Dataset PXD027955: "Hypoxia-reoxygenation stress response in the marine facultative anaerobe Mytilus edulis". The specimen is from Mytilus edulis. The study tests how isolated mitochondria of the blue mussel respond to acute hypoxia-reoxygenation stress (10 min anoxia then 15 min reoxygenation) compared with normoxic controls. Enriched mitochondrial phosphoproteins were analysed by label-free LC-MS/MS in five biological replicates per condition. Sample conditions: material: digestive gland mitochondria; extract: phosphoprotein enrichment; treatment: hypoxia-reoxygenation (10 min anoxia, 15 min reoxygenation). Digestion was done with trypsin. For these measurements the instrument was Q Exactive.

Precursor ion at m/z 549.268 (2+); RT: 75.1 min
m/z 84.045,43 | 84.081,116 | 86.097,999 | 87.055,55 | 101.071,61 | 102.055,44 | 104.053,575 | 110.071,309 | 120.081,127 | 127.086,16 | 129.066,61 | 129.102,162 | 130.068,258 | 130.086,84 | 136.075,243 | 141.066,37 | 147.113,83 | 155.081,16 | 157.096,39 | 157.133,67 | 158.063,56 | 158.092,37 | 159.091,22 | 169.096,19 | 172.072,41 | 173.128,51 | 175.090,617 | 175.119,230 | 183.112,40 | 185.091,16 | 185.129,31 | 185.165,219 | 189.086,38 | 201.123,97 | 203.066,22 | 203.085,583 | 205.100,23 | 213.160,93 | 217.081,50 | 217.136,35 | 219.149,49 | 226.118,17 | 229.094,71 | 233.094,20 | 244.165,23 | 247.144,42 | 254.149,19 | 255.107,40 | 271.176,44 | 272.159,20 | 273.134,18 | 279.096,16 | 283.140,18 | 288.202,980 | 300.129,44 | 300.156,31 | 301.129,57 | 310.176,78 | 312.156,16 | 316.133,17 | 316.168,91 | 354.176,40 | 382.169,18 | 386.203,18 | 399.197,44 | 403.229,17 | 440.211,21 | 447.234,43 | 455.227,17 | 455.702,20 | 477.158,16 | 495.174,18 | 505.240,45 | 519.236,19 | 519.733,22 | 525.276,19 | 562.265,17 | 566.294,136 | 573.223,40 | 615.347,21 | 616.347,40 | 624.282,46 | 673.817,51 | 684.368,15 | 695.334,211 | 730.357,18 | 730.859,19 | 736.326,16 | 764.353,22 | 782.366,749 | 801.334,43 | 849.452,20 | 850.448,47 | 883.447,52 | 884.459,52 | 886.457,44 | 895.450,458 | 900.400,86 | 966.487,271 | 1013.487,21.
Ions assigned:
y1	175.12
y2	288.20
y3	403.23
y4	566.29
y5	695.33
y6	782.37
y7	895.45
y8	966.49
b2	203.09
b3	316.17
y1-NH3	158.09
y2-NH3	271.18
y3-NH3	386.20
y6-H2O	764.35
a2	175.09
int. AL-CO	157.13
int. LS-CO	173.13
int. LS-H2O	183.11
int. AL	185.13
int. SE-CO	189.09
int. LS	201.12
int. SE	217.08
int. ALS-H2O	254.15
int. ALS	272.16
int. YD	279.10
int. SEYD	495.17
Imm-E-H2O	84.05
Imm-L/I	86.10
Imm-E	102.06
Imm-M	104.05
Imm-Y	136.08
Call: MALSEYDIR, confident
Modified residues: none
Elemental formula: C47H76N12O16S
Intensity explained: 66%
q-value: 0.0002